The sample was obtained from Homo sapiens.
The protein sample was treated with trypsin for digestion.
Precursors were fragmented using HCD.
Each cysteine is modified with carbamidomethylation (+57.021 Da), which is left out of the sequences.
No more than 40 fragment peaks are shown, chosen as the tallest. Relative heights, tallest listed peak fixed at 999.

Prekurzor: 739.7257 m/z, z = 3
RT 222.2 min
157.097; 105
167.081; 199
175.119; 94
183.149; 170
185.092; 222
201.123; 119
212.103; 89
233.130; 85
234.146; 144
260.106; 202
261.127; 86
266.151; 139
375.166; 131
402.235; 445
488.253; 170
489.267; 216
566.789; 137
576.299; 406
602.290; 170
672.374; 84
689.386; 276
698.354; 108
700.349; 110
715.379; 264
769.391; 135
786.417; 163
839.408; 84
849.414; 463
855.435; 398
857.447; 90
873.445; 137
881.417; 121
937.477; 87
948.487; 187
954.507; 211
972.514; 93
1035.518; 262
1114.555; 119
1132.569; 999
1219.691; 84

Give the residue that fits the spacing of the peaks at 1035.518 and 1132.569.
Gap 97.051: proline (P), residue mass 97.053.

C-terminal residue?
K (lysine).

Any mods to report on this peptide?
No, none.

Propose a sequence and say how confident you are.
NPYLNLASVLPSVCLSSPASK
Conf.: 99%
Not ruled out: nothing close

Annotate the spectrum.
1132.57: y11, 849.41: y8, 402.24: y4, 576.30: y6, 855.44: b8-H2O, 689.39: y7, 715.38: b6, 1035.52: y10, 185.09: PS internal, 489.27: y5, 954.51: b9-H2O, 260.11: VC internal, 167.08: PS-H2O internal, 948.49: y9, 602.29: b5, 488.25: b4, 786.42: b7, 234.15: y2, 873.45: b8, 566.79: y11²⁺, 769.39: b7-NH3, 375.17: b3, 1114.56: y11-H2O, 201.12: LS internal, 698.35: b6-NH3, 157.10: PS-CO internal, 972.51: b9, 212.10: b2, 672.37: PYLNLA internal

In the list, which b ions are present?
b2, b3, b4, b5, b6, b7, b8 and b9.

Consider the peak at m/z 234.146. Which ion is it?
The m/z 234.146 peak is y2, meaning the last 2 residues (SK), charge 1+.